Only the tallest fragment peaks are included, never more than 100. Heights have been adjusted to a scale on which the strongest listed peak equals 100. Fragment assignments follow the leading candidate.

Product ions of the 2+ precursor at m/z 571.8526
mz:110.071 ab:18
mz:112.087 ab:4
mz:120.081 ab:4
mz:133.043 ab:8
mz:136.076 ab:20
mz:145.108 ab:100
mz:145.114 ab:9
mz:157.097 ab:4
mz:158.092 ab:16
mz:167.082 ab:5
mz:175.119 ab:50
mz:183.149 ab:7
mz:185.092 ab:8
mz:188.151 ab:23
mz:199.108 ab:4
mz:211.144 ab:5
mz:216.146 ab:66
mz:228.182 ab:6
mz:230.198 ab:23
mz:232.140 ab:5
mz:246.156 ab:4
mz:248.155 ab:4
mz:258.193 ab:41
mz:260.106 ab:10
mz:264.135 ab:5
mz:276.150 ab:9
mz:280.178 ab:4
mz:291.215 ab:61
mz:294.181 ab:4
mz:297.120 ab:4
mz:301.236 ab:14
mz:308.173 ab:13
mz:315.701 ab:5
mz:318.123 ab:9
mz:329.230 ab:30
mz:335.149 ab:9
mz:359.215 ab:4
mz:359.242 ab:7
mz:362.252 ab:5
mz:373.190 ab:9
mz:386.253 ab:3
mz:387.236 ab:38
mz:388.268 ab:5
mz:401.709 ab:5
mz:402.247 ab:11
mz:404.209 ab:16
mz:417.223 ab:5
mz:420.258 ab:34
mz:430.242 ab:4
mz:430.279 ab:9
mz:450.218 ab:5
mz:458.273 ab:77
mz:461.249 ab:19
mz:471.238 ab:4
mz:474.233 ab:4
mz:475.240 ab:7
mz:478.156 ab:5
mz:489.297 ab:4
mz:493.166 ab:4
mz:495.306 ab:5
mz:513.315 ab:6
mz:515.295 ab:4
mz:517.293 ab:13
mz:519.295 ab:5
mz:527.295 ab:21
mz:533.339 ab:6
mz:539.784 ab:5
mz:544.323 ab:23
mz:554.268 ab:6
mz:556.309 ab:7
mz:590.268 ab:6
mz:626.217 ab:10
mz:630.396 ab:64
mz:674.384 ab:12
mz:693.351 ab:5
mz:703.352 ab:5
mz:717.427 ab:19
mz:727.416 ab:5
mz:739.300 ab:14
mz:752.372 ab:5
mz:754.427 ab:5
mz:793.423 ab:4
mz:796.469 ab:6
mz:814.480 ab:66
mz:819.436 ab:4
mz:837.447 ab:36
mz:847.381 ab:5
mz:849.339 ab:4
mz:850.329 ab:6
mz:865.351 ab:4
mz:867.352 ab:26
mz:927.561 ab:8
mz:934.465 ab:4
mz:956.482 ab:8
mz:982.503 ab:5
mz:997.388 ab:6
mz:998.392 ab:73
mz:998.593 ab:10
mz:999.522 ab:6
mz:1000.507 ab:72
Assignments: y(1) +K[iTRAQ4plex] 291.22 | y(2) +E 420.26 | y(3) +I 533.34 | y(4) +P 630.40 | y(4)++ 315.70 | y(5) +S 717.43 | y(5)++ 359.22 | y(6) +P 814.48 | y(7) +L 927.56 | b(1) +[iTRAQ4plex]-A 216.15 | b(2) +L 329.23 | b(4) +PS 513.32 | y(2)-H2O 402.25 | y(6)-H2O 796.47 | b(4)-H2O 495.31 | a(1) 188.15 | a(2) 301.24 | tag ion 145.11
Proposed sequence: [iTRAQ4plex]-ALPSPIEK[iTRAQ4plex]
Probability correct: 99%
Mods: an iTRAQ 4-plex tag on the N-terminus and an iTRAQ 4-plex tag on K8; Calculated monoisotopic mass: 1141.6950 Da; Error: -3.8 ppm; Cleavages seen: 7 of 7; Measured neutral mass: 1141.691 Da; Order not shown by the fragments: none

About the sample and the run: Derived from Mus musculus. Sample details: material: sperm; itraq mix: Cmtm4 knockout and wild type. Digestion enzyme: trypsin. The peptides were measured on Q Exactive.